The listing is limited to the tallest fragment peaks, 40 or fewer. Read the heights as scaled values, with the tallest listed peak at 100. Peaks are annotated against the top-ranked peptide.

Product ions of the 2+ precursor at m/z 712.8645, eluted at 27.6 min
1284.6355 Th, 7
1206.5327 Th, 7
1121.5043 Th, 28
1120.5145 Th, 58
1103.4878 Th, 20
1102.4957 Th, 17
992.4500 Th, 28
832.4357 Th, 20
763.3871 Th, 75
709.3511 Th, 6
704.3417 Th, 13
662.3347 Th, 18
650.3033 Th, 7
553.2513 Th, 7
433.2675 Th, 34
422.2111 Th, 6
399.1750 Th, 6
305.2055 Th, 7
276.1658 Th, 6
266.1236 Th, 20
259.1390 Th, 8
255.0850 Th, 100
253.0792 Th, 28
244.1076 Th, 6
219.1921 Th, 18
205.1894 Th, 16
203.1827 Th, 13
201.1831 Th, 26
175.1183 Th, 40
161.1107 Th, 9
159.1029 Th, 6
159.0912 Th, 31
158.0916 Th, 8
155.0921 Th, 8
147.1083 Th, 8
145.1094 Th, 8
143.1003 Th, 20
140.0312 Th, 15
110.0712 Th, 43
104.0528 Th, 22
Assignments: 175.12 -> y(1) +R; 276.17 -> y(2) +T; 650.30 -> y(5) +GWM; 763.39 -> y(6) +L; 992.45 -> y(9) +GGD; 433.27 -> b(1) +(+304.21)-Q; 662.33 -> b(4) +GGD; 832.44 -> b(6) +LG; 158.09 -> y(1)-NH3; 259.14 -> y(2)-NH3; 704.34 -> prec-NH3++; 104.05 -> immonium M; 159.09 -> immonium W
Top hit: (+304.21)-QGGDLGWMTR (confidence 99%)
Chemical formula: C54[13C]7H97N18[15N]O18S; Precursor mass error: -2.8 ppm; Intensity explained: 38%; Bonds covered: 6 of 9; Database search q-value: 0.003; Order not shown by the fragments: G2-D4, W7-M8

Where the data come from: Digest: trypsin. The instrument in this experiment was Q Exactive.